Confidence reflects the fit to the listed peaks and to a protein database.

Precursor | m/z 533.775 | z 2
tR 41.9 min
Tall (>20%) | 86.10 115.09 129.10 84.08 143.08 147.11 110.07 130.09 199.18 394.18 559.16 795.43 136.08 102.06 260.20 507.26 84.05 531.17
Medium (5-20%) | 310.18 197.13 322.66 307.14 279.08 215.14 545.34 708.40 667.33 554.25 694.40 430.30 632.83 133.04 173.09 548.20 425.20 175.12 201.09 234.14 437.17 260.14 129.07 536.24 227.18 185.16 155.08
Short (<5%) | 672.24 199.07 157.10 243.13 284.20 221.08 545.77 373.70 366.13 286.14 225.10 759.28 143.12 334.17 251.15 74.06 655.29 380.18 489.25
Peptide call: AAESYDAVIK
Reliability: 0.99
Lower-ranked matches: none
PTMs: none | Molecular formula: C47H75N11O17 | Calculated mass: 1065.5342 Da | Explained intensity: 55% | Bonds covered: 7 of 9 | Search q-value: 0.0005 | Species: Helicobacter pylori | Residues the ladder does not order: A7-V8
Fragment annotation: 147.11: y1 +K, 260.20: y2 +I, 430.30: y4 +AV, 545.34: y5 +D, 708.40: y6 +Y, 795.43: y7 +S, 143.08: b2 +AA, 129.10: y1-H2O, 130.09: y1-NH3, 489.25: y9-H2O^2+, 115.09: a2, 284.20: int. AVI, 286.14: int. DAV, 366.13: int. SYD, 437.17: int. SYDA, 84.05: E-H2O immonium, 84.08: K-NH3 immonium, 86.10: L/I immonium, 102.06: E immonium, 136.08: Y immonium

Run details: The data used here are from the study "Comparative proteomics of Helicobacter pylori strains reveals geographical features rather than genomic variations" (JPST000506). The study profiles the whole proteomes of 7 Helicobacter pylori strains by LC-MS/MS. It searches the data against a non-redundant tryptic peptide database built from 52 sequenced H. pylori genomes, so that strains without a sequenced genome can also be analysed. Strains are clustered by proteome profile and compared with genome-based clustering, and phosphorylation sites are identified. Conditions of this sample: organism: Helicobacter pylori. Proteins were subjected to digestion with trypsin.